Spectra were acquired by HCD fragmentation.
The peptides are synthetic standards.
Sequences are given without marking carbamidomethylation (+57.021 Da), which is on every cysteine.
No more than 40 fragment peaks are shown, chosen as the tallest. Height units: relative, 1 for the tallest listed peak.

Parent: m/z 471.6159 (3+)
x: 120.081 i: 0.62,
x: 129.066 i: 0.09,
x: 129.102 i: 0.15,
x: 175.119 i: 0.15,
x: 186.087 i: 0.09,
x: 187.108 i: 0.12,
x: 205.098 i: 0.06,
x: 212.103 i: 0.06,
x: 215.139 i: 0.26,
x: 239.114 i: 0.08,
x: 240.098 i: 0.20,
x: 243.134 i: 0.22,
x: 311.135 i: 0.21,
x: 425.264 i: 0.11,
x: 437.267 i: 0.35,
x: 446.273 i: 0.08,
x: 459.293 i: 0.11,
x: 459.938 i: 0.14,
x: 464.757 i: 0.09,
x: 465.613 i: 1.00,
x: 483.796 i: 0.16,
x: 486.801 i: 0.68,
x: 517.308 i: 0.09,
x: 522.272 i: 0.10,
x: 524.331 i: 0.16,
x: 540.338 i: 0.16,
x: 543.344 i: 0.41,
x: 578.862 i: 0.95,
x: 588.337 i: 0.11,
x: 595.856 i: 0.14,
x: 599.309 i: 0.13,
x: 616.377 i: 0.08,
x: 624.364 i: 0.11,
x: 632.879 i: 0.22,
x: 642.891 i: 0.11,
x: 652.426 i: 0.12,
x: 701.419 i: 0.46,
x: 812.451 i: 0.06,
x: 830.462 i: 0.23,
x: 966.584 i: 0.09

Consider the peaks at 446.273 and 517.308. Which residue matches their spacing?
The gap equals 71.035 and corresponds to alanine (A), which has a residue mass of 71.037.

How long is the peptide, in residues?
It has 13 residues.

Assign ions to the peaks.
175.119 is y1; 215.139 is int. TL; 239.114 is b2-H2O; 240.098 is b2-NH3; 311.135 is b3-NH3; 437.267 is y8++; 446.273 is y4; 465.613 is precursor-H2O+++; 486.801 is y9++; 517.308 is y5; 543.344 is y10++; 578.862 is y11++; 616.377 is y6; 642.891 is y12++

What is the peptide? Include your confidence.
1. QQALVTRVATLGR	firm, 99%

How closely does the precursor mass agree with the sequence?
Error in ppm: -0.1 (calculated m/z 471.6159).